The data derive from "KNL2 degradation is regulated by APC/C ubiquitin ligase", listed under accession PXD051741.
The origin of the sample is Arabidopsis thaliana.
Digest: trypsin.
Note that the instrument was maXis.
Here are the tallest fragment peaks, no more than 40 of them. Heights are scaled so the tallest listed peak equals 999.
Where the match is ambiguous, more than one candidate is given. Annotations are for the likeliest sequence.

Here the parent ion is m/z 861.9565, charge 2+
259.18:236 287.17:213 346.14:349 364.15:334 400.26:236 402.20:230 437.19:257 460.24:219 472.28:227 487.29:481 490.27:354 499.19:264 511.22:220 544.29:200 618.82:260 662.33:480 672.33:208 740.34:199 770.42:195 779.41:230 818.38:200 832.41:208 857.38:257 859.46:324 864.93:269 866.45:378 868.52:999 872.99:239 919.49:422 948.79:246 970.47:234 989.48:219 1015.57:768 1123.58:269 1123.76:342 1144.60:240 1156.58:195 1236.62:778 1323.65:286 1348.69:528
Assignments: y_7 at 919.49; y_10 +PGY at 1236.62; y_10^2 at 618.82; y_11 +S at 1323.65; y_11^2 at 662.33; b_2 +[+26.0157]-LF at 287.17; b_3 +L at 400.26; b_4 +S at 487.29; a_2 at 259.18
Best match: [+26.0157]-LFLSPGYPYEEILR
How sure: tentative, 40%
Neutral mass: 1721.898 Da